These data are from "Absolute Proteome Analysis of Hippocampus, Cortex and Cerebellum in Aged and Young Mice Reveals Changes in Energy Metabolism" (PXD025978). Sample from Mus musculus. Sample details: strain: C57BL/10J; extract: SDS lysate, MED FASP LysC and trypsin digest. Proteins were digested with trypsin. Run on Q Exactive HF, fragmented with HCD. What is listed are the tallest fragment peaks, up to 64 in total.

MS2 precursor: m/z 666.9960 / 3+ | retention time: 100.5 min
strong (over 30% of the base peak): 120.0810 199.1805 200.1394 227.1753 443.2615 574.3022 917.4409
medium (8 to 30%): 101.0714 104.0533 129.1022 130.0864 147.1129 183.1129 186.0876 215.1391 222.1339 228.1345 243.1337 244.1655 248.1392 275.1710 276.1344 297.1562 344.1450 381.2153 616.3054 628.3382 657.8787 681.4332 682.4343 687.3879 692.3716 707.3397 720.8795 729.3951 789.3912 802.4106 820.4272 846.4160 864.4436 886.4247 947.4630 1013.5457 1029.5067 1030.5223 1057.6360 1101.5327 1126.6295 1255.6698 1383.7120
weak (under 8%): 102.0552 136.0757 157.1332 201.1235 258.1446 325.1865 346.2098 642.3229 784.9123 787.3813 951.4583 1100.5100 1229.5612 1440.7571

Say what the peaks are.
  102.0552 imm. E
  120.0810 imm. F
  129.1022 y1-H2O+
  130.0864 y1-NH3+
  147.1129 y1+
  200.1394 a2+
  228.1345 b2+
  381.2153 y3+
  642.3229 y5+
  789.3912 y6+
  846.4160 y7+
  864.4436 b7+
  886.4247 y15++
  947.4630 y8+
  951.4583 b8+

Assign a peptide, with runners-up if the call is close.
{"NLFRFGESTTGFNFSFK": "99%"}

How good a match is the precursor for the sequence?
The calculated m/z equals 666.9951; accordingly, the error equals +1.3 ppm.

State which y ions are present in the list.
y1, y3, y5, y6, y7, y8 and y15.